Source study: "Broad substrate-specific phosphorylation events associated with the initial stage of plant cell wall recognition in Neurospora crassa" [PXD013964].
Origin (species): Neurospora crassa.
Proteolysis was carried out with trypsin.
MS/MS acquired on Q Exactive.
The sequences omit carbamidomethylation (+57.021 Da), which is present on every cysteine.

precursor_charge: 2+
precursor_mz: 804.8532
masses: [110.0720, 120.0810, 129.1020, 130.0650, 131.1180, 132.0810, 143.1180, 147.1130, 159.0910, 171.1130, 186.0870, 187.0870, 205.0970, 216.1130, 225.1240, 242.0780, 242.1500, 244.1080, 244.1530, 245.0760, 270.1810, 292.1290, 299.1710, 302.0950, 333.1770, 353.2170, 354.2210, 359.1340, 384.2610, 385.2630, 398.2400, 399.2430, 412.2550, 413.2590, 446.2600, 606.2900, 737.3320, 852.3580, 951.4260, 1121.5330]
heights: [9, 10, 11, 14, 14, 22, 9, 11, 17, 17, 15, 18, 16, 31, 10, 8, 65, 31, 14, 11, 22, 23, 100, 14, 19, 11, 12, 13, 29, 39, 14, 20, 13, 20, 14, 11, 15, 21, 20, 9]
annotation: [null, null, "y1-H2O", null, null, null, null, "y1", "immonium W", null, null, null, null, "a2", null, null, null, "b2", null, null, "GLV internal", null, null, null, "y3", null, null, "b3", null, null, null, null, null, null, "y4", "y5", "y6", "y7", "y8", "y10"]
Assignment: GWDEGLVDMCIGEK
Assignment confidence: 99%
Modifications: only the fixed ones
Elemental formula: C68H105N17O24S2
Precursor mass error: -2.6 ppm
Backbone bonds with an ion: 10 of 13
From protein: FK506-binding protein 2 (fkr-5, O60046)
Position in protein: 81-94
Species: Neurospora crassa
Neutral mass: 1607.692 Da